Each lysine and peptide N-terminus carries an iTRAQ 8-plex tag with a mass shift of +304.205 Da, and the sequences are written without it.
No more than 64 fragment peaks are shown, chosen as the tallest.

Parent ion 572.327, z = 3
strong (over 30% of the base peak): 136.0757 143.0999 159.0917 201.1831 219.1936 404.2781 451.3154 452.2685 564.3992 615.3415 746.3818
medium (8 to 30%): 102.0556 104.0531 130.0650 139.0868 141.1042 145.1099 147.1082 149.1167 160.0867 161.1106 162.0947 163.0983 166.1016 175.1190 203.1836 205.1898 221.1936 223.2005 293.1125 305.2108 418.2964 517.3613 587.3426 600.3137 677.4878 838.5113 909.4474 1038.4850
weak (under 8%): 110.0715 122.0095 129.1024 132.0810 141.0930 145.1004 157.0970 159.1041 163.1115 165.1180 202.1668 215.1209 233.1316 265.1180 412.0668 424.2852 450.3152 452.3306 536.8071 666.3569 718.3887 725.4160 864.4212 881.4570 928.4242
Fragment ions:
451.3154: y_1 +K
564.3992: y_2 +L
677.4878: y_3 +I
615.3415: b_2 +FY
746.3818: b_3 +M
909.4474: b_4 +Y
1038.4850: b_5 +E
424.2852: a_1
587.3426: a_2
718.3887: a_3
102.0556: imm. E
104.0531: imm. M
136.0757: imm. Y
305.2108: cleaved tag
Best candidate: FYMYEILK
Chance of being right: 0.65
Could also be: FYMYELLK, probability 0.35
Measured neutral mass: 1713.959 Da

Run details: In terms of species, the sample is from Acanthochromis polyacanthus. Proteins were digested with trypsin. The mass spectrometer used for acquisition was Q Exactive HF.